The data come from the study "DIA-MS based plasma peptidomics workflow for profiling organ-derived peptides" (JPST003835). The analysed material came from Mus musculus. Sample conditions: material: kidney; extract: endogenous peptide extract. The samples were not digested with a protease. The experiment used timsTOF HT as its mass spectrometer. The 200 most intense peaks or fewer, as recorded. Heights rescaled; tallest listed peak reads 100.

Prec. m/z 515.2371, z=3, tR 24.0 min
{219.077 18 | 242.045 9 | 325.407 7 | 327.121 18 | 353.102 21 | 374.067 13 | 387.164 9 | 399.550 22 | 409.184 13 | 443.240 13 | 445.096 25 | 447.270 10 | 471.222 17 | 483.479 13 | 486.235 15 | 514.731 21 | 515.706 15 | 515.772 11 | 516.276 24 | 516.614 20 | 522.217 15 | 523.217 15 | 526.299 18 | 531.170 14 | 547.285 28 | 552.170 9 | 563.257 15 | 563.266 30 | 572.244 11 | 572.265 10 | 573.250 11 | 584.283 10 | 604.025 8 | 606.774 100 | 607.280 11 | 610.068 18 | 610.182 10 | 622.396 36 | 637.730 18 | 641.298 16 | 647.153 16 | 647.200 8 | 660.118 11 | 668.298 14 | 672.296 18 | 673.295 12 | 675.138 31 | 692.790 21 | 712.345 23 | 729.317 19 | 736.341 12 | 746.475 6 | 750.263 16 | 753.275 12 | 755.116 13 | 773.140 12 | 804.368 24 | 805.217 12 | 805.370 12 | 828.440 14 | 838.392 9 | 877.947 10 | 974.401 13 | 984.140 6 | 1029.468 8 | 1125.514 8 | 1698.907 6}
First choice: SLMSPSHYGPPSFH
Confidence: 99%
Calculated monoisotopic mass: 1542.6925 Da
Precursor mass error: -2.0 ppm
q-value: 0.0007
From protein: Clusterin (Clu, Q06890)
Location: 227-240
Peak annotations:
606.77	y11++
804.37	y7
672.30	y12++
471.22	y8++
641.30	y6
563.26	y10++
409.18	internal SPSH
805.37	y7 iso1
607.28	y11++ iso1
584.28	y5
1125.51	y10